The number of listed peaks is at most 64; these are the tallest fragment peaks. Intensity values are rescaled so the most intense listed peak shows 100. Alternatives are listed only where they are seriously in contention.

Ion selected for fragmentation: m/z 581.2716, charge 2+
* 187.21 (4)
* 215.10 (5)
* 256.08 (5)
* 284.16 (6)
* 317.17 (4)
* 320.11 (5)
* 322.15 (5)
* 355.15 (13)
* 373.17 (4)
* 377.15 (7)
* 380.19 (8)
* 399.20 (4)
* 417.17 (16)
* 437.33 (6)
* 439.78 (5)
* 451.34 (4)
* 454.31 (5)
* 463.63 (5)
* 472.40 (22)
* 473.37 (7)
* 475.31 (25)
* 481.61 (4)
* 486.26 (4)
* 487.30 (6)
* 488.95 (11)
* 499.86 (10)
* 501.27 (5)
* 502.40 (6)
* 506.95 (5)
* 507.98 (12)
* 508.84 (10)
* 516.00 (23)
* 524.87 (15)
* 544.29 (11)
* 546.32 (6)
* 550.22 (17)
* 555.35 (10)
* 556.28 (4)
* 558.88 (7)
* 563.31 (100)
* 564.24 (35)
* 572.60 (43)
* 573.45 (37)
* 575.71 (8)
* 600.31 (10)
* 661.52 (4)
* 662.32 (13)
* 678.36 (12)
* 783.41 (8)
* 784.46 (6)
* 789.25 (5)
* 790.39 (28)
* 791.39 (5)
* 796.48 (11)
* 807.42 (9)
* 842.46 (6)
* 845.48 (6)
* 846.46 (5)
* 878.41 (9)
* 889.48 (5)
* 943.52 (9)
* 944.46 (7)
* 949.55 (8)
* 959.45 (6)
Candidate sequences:
- WPAVGNC[+57.0215]SSAL 50%
Neutral mass: 1160.529 Da
Peak annotations: y4 (377.15); y8 (807.42); y9 (878.41); b2 (284.16); b3 (355.15); b4 (454.31); b9 (959.45); y8-NH3 (790.39); a2 (256.08); parent-H2O++ (572.60); y8-NH3 13C (791.39)

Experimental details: The origin of the sample is Homo sapiens. Sample conditions: method: Orbitrap Fusion Lumos, chymotrypsin digest, CID. The peptides result from digestion with chymotrypsin. Fragmentation type: CID. Low-resolution MS/MS; allow 0.5 m/z on fragment masses.